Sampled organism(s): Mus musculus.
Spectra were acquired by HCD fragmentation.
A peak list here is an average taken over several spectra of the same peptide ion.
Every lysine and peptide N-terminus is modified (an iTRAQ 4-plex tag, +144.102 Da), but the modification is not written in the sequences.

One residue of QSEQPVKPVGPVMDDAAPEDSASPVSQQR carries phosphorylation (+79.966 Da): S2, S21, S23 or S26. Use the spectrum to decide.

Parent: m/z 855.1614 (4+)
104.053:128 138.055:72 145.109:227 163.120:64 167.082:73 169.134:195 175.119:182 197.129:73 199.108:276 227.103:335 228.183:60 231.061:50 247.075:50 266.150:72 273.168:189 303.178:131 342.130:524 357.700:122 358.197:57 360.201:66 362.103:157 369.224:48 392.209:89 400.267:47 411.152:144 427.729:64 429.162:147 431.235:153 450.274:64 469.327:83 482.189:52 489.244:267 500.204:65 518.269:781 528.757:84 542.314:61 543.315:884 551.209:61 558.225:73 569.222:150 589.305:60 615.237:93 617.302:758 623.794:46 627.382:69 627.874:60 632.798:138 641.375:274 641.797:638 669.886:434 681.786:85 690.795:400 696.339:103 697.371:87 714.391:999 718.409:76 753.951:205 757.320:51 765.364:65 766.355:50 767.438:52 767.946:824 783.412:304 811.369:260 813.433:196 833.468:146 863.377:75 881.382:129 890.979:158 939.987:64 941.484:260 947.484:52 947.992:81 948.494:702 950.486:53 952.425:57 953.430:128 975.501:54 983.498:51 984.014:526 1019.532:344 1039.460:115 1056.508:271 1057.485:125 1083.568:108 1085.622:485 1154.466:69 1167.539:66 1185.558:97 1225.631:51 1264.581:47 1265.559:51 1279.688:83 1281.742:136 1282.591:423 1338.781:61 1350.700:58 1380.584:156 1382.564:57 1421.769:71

The location is S23: QSEQPVKPVGPVMDDAAPEDSAS[Phospho]PVSQQR. S23, not S21, is consistent with y7 at 881.382 and y8 at 952.425. Take y6^2 at 357.700, y4 at 518.269 and y6 at 714.391: this evidence fits S23 and not S26. Supporting ion data: b7^2 at 543.315, b4 at 617.302 and b12^2 at 767.946. Fit: S23, not S2.

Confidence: 0.99
Ion assignments:
104.053	Imm-M
145.109	cleaved tag
169.134	int. PV-CO
175.119	y1
197.129	int. PV
199.108	int. PE-CO
227.103	int. PE
231.061	int. DD
247.075	int. MD
273.168	b1
303.178	y2
342.130	int. PED
357.700	y6^2
358.197	y6^2+i
360.201	b2
362.103	int. MDD
392.209	y7-H3PO4^2
427.729	y8-H3PO4^2
429.162	int. PEDS
431.235	y3
450.274	int. PVGPV
469.327	int. PVK
489.244	b3
500.204	int. PEDSA
518.269	y4
528.757	y10-H3PO4^2
543.315	b7^2
558.225	int. PVMDD
589.305	a4
617.302	b4
641.375	b9^2
669.886	b10^2
681.786	y12-H2O^2
690.795	y12^2
696.339	b5-H2O
697.371	y6-NH3
714.391	y6
718.409	b11^2
765.364	y27^4
767.946	b12^2
783.412	y7-H3PO4
833.468	b13^2
863.377	y7-H2O
881.382	y7
890.979	b14^2
939.987	b15-NH3^2
941.484	y9-H3PO4
948.494	b15^2
952.425	y8
975.501	b16-NH3^2
984.014	b16^2
1019.532	b17^2
1039.460	y9
1056.508	y10-H3PO4
1085.622	b7
1185.558	y11-H3PO4
1281.742	b9
1380.584	y12